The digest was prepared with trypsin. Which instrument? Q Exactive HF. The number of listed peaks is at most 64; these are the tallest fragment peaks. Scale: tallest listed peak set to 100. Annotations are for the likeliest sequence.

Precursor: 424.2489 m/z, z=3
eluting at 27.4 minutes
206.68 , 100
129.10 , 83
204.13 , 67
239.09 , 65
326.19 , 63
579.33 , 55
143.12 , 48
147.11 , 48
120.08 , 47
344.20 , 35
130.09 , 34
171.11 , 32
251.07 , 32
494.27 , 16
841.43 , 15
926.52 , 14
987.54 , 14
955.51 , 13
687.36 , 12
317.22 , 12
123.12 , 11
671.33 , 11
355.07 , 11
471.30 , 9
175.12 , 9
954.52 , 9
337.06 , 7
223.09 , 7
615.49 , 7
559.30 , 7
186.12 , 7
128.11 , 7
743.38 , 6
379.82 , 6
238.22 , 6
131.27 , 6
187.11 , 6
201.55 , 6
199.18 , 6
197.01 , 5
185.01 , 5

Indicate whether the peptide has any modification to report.
No, none.

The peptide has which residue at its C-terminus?
That is lysine (K).

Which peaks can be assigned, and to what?
  129.10 y1-H2O
  130.09 y1-NH3
  143.12 a2
  147.11 y1
  171.11 b2
  186.12 y2-H2O
  187.11 y2-NH3
  204.13 y2
  317.22 y3
  471.30 y5
  494.27 y9++
  579.33 y11++
  954.52 b9
  987.54 y9

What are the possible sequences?
IGLTMRQPGLGK (99%)

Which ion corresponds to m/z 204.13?
It is y2 at m/z 204.13: the last 2 residues (GK), charge 1+.

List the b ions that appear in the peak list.
b2 and b9.